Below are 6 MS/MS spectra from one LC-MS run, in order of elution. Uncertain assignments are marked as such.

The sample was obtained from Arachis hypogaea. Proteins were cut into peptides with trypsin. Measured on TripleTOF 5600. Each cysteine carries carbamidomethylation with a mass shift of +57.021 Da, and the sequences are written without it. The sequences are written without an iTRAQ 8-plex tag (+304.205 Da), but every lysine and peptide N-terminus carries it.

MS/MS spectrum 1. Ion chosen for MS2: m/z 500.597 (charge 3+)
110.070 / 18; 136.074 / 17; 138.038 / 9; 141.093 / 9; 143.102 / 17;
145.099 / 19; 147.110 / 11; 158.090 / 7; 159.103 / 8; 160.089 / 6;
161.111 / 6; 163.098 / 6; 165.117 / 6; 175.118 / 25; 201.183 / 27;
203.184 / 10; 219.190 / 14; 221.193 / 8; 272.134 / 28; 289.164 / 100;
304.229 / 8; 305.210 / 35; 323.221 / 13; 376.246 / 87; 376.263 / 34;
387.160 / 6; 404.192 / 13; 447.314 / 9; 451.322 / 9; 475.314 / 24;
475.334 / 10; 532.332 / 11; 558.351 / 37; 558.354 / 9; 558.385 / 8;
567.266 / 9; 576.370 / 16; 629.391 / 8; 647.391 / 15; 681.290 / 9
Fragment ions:
- 175.118: y1 +R
- 289.164: y2 +N
- 404.192: y3 +N[+0.9840]
- 681.290: y5 +NY
- 376.246: b1 +A
- 475.314: b2 +V
- 576.370: b3 +T
- 647.391: b4 +A
- 158.090: y1-NH3
- 272.134: y2-NH3
- 387.160: y3-NH3
- 558.354: b3-H2O
- 629.391: b4-H2O
- 447.314: a2
- 136.074: immonium Y
- 305.210: intact tag
Leading candidate: AVTAATNYN[+0.9840]NR
Match confidence: near certain, 98%
Next best: nothing close
PTMs: deamidation on N9; Intensity explained: 57%; Bonds covered: 8 of 10

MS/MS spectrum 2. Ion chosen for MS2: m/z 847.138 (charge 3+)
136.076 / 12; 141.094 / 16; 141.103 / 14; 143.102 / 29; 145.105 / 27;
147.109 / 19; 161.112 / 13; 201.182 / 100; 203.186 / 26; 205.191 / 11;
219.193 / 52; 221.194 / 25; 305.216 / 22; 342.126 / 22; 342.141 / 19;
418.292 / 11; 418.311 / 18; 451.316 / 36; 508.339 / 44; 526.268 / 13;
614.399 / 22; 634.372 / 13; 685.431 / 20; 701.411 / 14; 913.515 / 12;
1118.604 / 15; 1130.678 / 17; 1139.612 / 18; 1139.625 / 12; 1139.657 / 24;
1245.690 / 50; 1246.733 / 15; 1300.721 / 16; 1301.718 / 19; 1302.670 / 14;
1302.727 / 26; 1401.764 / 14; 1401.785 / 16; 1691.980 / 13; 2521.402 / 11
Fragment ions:
- 451.316: y1 +K
- 508.339: y2 +G
- 1139.625: y8
- 418.292: b1 +I
- 634.372: b3 +SE
- 1300.721: b9
- 1301.718: b9+i
- 1302.727: b9+2i
Leading candidate: ISEIRPGQDVTVTTDNGK at M+1
Match confidence: toss-up, 60%
Next best: ISEIRPGQDVTVTTDN[+0.9840]GK [long shot, 15%]

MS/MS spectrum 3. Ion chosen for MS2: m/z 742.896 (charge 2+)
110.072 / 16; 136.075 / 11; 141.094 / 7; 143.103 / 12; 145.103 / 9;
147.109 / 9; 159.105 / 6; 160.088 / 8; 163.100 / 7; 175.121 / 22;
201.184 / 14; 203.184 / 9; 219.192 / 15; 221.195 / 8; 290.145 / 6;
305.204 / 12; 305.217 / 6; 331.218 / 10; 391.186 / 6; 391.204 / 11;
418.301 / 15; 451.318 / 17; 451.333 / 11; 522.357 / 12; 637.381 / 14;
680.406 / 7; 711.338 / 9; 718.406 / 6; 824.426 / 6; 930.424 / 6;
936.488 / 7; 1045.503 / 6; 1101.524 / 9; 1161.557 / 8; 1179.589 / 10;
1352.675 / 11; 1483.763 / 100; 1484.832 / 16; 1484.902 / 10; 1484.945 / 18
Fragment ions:
- 175.121: y1 +R
- 391.186: y3 +SE
- 936.488: y8
- 718.406: b4
- 1483.763: precursor
Leading candidate: QDLGLFDSER at M+1
Match confidence: likely, 65%
Next best: PTGSRFGSTDR [long shot, 5%]
The evidence is split between these peptides.

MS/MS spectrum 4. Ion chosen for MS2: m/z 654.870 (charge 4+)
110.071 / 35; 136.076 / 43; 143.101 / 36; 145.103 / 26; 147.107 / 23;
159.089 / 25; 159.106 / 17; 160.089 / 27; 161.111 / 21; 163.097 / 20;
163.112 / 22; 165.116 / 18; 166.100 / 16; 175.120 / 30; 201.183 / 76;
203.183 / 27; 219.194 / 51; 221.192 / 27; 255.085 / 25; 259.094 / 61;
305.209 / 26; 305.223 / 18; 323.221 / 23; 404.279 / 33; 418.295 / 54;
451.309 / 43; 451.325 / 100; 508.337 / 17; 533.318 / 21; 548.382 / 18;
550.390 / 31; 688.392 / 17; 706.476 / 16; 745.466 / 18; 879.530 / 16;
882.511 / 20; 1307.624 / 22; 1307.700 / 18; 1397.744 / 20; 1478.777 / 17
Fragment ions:
- 451.325: y1 +K
- 550.390: y2 +V
- 706.476: y4 +GV
- 745.466: b5
- 882.511: b6 +H
- 1397.744: b11
- 1478.777: b12-H2O
- 110.071: immonium H
Leading candidate: AINAAHVEAESVEN[+0.9840]GIGVVK
Match confidence: likely, 65%
Next best: AINAAHVEAESVENGIGVVK at M+1 [long shot, 10%]
A deamidated peptide is hard to tell from a heavier isotope of the unmodified one.

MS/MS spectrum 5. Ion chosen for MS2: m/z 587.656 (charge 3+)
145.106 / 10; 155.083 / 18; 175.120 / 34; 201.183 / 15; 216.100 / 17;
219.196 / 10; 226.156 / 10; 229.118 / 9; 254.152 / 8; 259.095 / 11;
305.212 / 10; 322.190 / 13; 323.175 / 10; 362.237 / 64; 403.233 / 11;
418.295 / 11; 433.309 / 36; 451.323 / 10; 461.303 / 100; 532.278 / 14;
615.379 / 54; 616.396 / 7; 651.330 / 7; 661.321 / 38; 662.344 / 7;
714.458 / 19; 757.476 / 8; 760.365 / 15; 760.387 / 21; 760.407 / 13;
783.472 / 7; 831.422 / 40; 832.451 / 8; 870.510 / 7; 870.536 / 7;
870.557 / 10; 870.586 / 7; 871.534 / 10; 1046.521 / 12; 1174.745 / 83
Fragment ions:
- 175.120: y1 +R
- 403.233: y3 +LD
- 532.278: y4 +E
- 661.321: y5 +E
- 760.387: y6 +V
- 831.422: y7 +A
- 1046.521: y9 +SQ
- 362.237: b1 +G
- 461.303: b2 +V
- 615.379: b4 +PG
- 714.458: b5 +V
- 783.472: b6-H2O
- 433.309: a2
- 155.083: int. PG
- 216.100: int. SQ
- 229.118: int. VE
- 254.152: int. VPG
- 259.095: int. EE
Leading candidate: GVPGVSQAVEELDR at M+1
Match confidence: near certain, 99%
Next best: nothing close
PTMs: only the fixed ones; Intensity explained: 64%; Bonds covered: 10 of 13; Protein match: Protein TIC110 (Ahy_B07g087254, A0A444YBK8)

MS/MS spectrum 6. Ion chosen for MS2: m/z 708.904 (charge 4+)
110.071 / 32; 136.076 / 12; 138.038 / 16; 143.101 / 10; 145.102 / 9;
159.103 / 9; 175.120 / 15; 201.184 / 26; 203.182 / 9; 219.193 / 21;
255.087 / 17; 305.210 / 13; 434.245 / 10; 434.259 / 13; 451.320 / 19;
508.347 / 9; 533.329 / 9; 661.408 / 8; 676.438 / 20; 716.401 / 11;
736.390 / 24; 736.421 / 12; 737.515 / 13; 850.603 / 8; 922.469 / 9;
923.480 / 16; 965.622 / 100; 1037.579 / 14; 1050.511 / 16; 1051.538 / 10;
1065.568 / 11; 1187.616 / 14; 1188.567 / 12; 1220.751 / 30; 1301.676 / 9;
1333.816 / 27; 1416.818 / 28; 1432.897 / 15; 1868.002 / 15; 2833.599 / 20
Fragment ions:
- 175.120: y1 +R
- 736.390: y6
- 922.469: y8 +AD
- 1188.567: y10 +HQ[+0.9840]
- 1868.002: y17
- 737.515: b1 +K
- 850.603: b2 +L
- 965.622: b3 +D
- 1220.751: b6 +PSA
- 1333.816: b7 +I
- 1432.897: b8 +V
- 661.408: b13^3
- 434.245: y3-NH3
- 1416.818: precursor^2
- 110.071: immonium H
- 136.076: immonium Y
Leading candidate: KLDPSAIVVLHQ[+0.9840]ADVGEYLR
Match confidence: likely, 75%
Next best: KLDPSAIVVLHQADVGEYLR at M+1 [long shot, 5%]
A deamidated peptide is hard to tell from a heavier isotope of the unmodified one.